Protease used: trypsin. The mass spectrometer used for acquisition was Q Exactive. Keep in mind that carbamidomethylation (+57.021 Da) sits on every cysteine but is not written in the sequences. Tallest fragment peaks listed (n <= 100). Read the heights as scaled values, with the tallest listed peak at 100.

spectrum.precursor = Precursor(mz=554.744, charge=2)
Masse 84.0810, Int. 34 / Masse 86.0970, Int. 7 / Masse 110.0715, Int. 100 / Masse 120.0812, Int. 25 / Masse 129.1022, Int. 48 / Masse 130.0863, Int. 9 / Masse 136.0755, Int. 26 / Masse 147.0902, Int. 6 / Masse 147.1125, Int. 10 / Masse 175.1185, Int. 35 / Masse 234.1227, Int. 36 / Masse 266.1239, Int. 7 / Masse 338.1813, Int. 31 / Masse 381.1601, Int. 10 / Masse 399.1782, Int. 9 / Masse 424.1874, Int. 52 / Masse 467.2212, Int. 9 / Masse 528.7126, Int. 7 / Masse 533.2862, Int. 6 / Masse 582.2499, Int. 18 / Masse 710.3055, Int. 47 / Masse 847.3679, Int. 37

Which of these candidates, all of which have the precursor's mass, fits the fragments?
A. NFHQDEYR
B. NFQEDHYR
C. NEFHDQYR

The answer is NFHQDEYR, option A. b and y ions matched to peaks: 8 for A, 4 for B and 2 for C.

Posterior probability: 99%
Peak labels: 175.1185 -> y1; 338.1813 -> y2; 467.2212 -> y3; 582.2499 -> y4; 710.3055 -> y5; 847.3679 -> y6; 424.1874 -> y6^2+; 399.1782 -> b3; 234.1227 -> a2; 266.1239 -> internal HQ; 110.0715 -> immonium H; 120.0812 -> immonium F; 136.0755 -> immonium Y